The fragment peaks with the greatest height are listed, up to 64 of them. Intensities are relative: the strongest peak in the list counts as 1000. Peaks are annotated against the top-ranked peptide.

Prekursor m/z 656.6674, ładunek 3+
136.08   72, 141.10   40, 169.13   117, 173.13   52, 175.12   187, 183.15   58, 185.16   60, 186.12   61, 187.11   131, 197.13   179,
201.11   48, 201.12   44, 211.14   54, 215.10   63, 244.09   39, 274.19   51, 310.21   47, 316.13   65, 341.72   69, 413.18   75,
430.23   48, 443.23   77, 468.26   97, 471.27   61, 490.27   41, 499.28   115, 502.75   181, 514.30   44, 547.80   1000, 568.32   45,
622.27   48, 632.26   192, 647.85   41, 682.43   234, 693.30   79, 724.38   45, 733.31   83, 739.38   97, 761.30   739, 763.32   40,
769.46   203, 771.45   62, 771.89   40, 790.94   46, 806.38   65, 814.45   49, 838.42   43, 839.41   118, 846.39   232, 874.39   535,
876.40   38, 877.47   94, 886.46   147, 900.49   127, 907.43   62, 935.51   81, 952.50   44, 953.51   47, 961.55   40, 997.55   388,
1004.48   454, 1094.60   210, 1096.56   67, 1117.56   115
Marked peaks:
  175.12 y(1)
  682.43 y(6)
  341.72 y(6)++
  769.46 y(7)
  900.49 y(8)
  997.55 y(9)
  499.28 y(9)++
  1094.60 y(10)
  547.80 y(10)++
  632.26 b(6)
  761.30 b(7)
  874.39 b(8)
  490.27 y(9)-H2O++
  733.31 a(7)
  846.39 a(8)
  173.13 internal TV-CO
  183.15 internal IP-CO
  201.12 internal TV
  211.14 internal IP
  310.21 internal VLP
  316.13 internal PMS
  413.18 internal PPMS
ID: SREGSDEIPPMSPTVLPR (confidence 0.90)
Modifications: none; Molecular formula: C83H138N24O29S; Share of listed intensity explained: 58%; Cleavages seen: 8 of 17; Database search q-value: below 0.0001; Neutral mass: 1966.980 Da

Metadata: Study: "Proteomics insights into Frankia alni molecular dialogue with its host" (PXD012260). The sample originates from Frankia alni ACN14a. Sample conditions: strain: ACN14a. The peptides result from digestion with trypsin. Instrument of acquisition: Q Exactive.